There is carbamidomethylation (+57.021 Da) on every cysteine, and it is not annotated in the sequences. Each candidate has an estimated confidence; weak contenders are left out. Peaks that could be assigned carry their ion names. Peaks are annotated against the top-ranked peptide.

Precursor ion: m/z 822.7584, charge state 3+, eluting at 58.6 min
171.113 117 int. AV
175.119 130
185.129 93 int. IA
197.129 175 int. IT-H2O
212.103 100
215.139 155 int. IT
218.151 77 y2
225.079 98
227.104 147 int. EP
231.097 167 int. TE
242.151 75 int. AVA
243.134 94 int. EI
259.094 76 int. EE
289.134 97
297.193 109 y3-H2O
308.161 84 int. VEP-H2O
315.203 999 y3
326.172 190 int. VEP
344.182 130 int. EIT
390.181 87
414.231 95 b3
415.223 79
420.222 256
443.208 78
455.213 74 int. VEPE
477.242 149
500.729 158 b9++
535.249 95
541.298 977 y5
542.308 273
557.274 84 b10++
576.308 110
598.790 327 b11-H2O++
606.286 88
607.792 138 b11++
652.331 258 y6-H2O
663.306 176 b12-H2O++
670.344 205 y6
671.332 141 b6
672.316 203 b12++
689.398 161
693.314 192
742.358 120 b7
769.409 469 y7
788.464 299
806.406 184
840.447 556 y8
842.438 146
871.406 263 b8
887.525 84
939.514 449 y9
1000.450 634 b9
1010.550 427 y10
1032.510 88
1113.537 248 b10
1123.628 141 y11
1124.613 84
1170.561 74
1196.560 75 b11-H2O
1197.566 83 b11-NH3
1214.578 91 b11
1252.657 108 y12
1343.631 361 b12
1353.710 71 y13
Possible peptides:
1. AWRGEAAEEITEIAVAVEPEPAK: 99%
Calculated monoisotopic mass: 2465.2438 Da | Mass error: +3.9 ppm | Bond coverage: 16 of 22 | Neutral mass: 2465.253 Da | Order taken from the database: A1-R3, G4-A6, P19-E20, A22-K23

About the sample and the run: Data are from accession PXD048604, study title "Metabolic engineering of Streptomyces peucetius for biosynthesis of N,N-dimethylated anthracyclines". The specimen is from Streptomyces peucetius subsp. caesius. Protease used: trypsin. Spectra from Q Exactive HF, fragmentation method HCD.